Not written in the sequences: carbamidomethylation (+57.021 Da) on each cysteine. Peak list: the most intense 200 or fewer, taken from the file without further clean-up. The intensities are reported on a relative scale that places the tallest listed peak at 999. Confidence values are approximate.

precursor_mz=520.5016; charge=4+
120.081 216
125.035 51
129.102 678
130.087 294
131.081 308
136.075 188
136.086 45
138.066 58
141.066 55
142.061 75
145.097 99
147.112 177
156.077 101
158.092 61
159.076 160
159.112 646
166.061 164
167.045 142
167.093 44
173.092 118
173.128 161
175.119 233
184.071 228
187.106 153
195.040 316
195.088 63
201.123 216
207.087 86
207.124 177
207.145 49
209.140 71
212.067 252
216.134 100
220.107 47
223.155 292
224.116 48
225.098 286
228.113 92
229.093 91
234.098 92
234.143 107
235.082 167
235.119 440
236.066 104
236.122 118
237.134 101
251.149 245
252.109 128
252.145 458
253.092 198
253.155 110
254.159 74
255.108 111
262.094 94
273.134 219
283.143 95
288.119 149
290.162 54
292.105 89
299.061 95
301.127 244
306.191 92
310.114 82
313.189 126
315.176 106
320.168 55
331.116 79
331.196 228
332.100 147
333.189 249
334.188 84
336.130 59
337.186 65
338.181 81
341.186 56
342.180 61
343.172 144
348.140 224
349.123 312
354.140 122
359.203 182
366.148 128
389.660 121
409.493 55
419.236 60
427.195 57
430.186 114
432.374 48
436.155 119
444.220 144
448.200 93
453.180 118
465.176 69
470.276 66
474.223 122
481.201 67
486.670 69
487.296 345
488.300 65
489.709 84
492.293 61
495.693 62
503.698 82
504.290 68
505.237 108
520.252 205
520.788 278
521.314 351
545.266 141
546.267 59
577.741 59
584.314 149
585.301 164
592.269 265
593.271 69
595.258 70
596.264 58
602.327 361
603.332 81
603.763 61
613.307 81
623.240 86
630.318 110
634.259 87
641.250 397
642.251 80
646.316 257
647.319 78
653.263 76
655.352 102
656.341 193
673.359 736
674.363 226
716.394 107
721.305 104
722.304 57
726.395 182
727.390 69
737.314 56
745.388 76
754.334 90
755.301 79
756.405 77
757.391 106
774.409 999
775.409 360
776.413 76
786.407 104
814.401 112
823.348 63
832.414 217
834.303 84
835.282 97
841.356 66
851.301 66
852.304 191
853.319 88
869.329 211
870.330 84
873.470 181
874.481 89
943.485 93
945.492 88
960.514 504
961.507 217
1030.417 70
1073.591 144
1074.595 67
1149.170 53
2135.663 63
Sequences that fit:
  NNHSAETDHLSVTADRPSK [very strong, 99%]
Mods: none
Theoretical neutral mass: 2077.9777 Da
Mass error: -0.2 ppm
From protein: Colicin (PMIP30, B1VJ71)
Protein's organism: Proteus mirabilis
Measured neutral mass: 2077.977 Da
Ions assigned:
y1-H2O 129.102
y1-NH3 130.087
y1 147.112
b2-NH3 212.067
y2-H2O 216.134
b2 229.093
y2 234.143
int. SAE 288.119
y3-H2O 313.189
int. HLS-H2O 320.168
y3 331.196
b9+++ 336.130
y6++ 337.186
int. HLS 338.181
int. ADR 343.172
b3-H2O 348.140
b3-NH3 349.123
int. TDH 354.140
b3 366.148
b4-NH3 436.155
int. TADR 444.220
b4 453.180
y4-NH3 470.276
y4 487.296
y4 13C 488.300
b9++ 503.698
y5-H2O 584.314
y5-NH3 585.301
y5 602.327
y5 13C 603.332
b11++ 603.763
b6 653.263
y6-H2O 655.352
y6-NH3 656.341
y6 673.359
y6 13C 674.363
y7-H2O 756.405
y7-NH3 757.391
y7 774.409
y7 13C 775.409
y7 13C2 776.413
b8-NH3 852.304
b8 869.329
b8 13C 870.330
y8 873.470
y9-NH3 943.485
y9 960.514
y10 1073.591
y10 13C 1074.595
Probable second peptide in the scan: HYFADADTKGDHESGDASR, charge 4, m/z 520.48; its peaks: y1 175.119, b2 301.127, y3 333.189, y5 505.237, y6 592.269, b5 634.259, y7 721.305, y10 1030.417

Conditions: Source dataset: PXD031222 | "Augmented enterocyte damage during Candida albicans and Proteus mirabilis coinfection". Species in the dataset: Candida albicans and Proteus mirabilis HI4320. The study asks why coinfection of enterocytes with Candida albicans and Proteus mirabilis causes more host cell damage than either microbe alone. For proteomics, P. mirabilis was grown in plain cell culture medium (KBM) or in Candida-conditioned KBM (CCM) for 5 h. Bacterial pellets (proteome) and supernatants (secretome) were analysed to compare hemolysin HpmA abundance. Experimental condition: strain: HI4320; medium: KBM cell culture medium; treatment: none (unconditioned medium); time: 5 h. The protease here was trypsin. MS/MS acquired on Q Exactive HF.